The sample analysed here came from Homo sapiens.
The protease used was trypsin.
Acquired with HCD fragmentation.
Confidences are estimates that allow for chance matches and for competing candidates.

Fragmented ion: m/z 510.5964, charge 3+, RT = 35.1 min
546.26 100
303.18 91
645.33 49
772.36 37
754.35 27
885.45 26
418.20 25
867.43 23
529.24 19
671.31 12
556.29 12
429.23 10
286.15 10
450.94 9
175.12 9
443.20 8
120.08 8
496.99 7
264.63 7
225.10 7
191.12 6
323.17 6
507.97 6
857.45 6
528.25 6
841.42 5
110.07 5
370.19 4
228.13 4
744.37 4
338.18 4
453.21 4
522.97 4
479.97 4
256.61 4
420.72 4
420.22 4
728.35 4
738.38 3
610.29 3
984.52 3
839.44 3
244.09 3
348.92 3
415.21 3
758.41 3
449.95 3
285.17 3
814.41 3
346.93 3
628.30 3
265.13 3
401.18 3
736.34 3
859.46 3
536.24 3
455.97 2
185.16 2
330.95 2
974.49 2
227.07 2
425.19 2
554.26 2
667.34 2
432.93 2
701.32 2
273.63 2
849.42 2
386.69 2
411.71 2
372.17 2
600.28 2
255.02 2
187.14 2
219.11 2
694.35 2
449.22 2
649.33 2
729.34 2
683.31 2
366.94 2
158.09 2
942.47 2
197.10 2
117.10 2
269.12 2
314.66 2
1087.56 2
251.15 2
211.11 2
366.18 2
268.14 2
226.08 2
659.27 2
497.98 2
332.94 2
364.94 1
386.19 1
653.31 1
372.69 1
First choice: AFSHIDTLVQDQR
Probability correct: 0.99
Theoretical neutral mass: 1528.7634 Da
Taxon: Homo sapiens
Measured neutral mass: 1528.767 Da
Matched peaks: 175.12 -> y1+; 303.18 -> y2+; 418.20 -> y3+; 546.26 -> y4+; 273.63 -> y4++; 645.33 -> y5+; 323.17 -> y5++; 758.41 -> y6+; 859.46 -> y7+; 974.49 -> y8+; 1087.56 -> y9+; 219.11 -> b2+; 443.20 -> b4+; 556.29 -> b5+; 671.31 -> b6+; 772.36 -> b7+; 386.69 -> b7++; 885.45 -> b8+; 984.52 -> b9+; 158.09 -> y1-NH3+; 285.17 -> y2-H2O+; 286.15 -> y2-NH3+; 401.18 -> y3-NH3+; 528.25 -> y4-H2O+; 529.24 -> y4-NH3+; 264.63 -> y4-H2O++; 628.30 -> y5-NH3+; 314.66 -> y5-NH3++; 425.19 -> b4-H2O+; 653.31 -> b6-H2O+; 754.35 -> b7-H2O+; 867.43 -> b8-H2O+; 191.12 -> a2+; 415.21 -> a4+; 744.37 -> a7+; 857.45 -> a8+; 197.10 -> internal SH-CO; 225.10 -> internal SH; 228.13 -> internal VQ; 244.09 -> internal QD; 251.15 -> internal HI; 338.18 -> internal SHI; 366.18 -> internal HID; 372.17 -> internal FSH; 453.21 -> internal SHID; 110.07 -> Imm-H; 120.08 -> Imm-F